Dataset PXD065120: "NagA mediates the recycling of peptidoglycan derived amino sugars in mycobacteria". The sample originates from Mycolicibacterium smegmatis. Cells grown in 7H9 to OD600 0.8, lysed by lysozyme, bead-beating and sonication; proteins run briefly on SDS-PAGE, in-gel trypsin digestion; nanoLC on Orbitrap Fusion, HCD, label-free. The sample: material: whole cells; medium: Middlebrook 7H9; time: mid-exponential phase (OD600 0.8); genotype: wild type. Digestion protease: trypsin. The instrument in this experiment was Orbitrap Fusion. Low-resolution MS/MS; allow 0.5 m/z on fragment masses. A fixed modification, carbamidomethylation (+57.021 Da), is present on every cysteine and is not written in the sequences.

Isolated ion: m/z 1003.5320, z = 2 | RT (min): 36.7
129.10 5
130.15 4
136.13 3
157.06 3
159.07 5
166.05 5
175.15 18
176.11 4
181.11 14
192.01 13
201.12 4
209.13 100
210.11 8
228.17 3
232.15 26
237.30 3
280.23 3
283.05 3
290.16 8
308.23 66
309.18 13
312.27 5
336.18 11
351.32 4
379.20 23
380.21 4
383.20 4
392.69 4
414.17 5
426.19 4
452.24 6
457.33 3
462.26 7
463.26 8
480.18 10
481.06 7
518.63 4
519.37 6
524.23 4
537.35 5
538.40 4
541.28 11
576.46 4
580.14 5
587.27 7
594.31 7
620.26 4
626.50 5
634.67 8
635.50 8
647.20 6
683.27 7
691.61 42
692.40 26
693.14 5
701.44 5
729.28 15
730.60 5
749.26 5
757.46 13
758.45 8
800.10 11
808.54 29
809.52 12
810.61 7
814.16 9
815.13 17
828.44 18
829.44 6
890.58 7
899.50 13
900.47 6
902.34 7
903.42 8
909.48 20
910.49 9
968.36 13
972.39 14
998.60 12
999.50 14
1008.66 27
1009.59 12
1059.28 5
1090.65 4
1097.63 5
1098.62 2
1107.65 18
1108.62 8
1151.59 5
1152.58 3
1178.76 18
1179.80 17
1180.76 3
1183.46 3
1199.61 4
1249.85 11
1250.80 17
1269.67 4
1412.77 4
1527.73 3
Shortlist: {"AHVATGGYAAVVTPGIGTAHR": "99%"}
Mods: none
Error: +0.0 ppm
Share of listed intensity explained: 55%
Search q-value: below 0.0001
Observed mass: 2005.049 Da
Order taken from the database: P14-I16, G17-T18
Peak annotations: imm(Y) = 136.13; y1-H2O+ = 157.06; y1+ = 175.15; a2+ = 181.11; b2+ = 209.13; a3+ = 280.23; b3-H2O+ = 290.16; b3+ = 308.23; y2+ = 312.27; a4+ = 351.32; b4+ = 379.20; b4+ isotope = 380.21; y3+ = 383.20; a5+ = 452.24; b5-H2O+ = 462.26; b5+ = 480.18; b6-H2O+ = 519.37; y5-NH3+ = 524.23; b6+ = 537.35; y5+ = 541.28; b7-H2O+ = 576.46; b7+ = 594.31; b8+ = 757.46; y8+ = 808.54; y8+ isotope = 809.52; b9+ = 828.44; b9+ isotope = 829.44; b10+ = 899.50; b10+ isotope = 900.47; y9+ = 909.48; y9+ isotope = 910.49; y20++ = 968.36; b11+ = 998.60; y10+ = 1008.66; y10+ isotope = 1009.59; y11-NH3+ = 1090.65; b12+ = 1097.63; b12+ isotope = 1098.62; y11+ = 1107.65; y11+ isotope = 1108.62; y12+ = 1178.76; y13+ = 1249.85; y14+ = 1412.77